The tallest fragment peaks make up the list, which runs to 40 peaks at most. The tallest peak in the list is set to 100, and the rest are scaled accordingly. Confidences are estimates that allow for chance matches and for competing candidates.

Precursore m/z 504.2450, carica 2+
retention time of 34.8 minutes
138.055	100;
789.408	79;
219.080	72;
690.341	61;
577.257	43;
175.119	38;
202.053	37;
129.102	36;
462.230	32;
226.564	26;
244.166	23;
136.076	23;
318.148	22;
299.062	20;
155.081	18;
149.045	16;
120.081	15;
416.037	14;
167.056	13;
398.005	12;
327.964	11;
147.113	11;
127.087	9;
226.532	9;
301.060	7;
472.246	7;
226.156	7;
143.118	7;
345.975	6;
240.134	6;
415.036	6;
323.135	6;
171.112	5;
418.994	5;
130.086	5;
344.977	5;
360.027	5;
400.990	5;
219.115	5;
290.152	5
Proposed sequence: AM[+15.9949]VIDATDR
Certainty: firm
Other possibilities: nothing close
Formula: C40H70N12O16S
Theoretical neutral mass: 1006.4753 Da
Precursor mass error: +0.1 ppm
Intensity explained: 45%
Bonds covered: 5 of 8
Species: Fervidobacterium pennivorans
Neutral mass: 1006.475 Da
Cleavage: one end was not made by the enzyme
Order not fixed by the main ion series: A1-M2, A6-D8
Fragment assignments:
- y1, 175.12
- y4, 462.23
- y5, 577.26
- y6, 690.34
- y7, 789.41
- b2, 219.08
- b3, 318.15
- b2-CH4SO, 155.08
- a3, 290.15
- precursor-CH4SO 2+, 472.25

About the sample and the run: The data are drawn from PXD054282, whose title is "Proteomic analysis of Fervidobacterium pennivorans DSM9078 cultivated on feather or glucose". Sample source (organism): Fervidobacterium pennivorans DSM 9078. The study asks which enzymes the thermophilic anaerobe Fervidobacterium pennivorans DSM 9078 uses to degrade chicken feather keratin. Cells were grown with feather or glucose as the sole carbon source, and both the cellular proteome and the exoproteome were analysed by label-free shotgun proteomics. Recorded for this sample: strain: DSM 9078; genome: CP003260. Enzyme used for proteolysis: trypsin. The mass spectrometer used for acquisition was Orbitrap Exploris 480.